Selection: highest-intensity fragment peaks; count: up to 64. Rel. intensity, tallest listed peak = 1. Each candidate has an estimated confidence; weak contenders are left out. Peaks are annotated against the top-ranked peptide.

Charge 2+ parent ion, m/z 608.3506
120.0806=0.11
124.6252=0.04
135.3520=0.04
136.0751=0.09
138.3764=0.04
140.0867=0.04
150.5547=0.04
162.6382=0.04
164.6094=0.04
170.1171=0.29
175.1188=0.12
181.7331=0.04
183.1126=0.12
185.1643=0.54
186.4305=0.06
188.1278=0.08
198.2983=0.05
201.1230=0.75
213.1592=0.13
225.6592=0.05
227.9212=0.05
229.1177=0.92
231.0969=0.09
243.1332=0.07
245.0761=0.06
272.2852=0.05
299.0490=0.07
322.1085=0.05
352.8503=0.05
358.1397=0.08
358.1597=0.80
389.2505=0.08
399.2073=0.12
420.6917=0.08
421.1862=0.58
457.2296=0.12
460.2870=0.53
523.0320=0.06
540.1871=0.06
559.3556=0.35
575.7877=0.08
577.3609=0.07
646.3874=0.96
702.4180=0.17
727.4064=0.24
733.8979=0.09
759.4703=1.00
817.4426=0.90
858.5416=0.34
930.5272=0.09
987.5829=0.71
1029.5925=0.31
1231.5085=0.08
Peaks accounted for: 175.1188: y1; 389.2505: y3; 460.2870: y4; 559.3556: y5; 646.3874: y6; 759.4703: y7; 858.5416: y8; 987.5829: y9; 229.1177: b2; 358.1597: b3; 457.2296: b4; 201.1230: a2; 185.1643: internal VI-28; 213.1592: internal VI
Likeliest peptide: VEEVISVATIR 99%
Monoisotopic mass: 1214.6871 Da
Precursor mass error: -0.3 ppm
Explained intensity: 61%
Bonds covered: 8 of 10
Organism: Candidatus Thiodictyon
Observed mass: 1214.687 Da

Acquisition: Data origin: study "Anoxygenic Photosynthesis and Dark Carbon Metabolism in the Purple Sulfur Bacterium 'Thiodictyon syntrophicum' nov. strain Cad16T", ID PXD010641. The analysed material came from Candidatus Thiodictyon syntrophicum str. Cad16. Proteins were subjected to digestion with trypsin. Spectra from Q Exactive, fragmentation method HCD.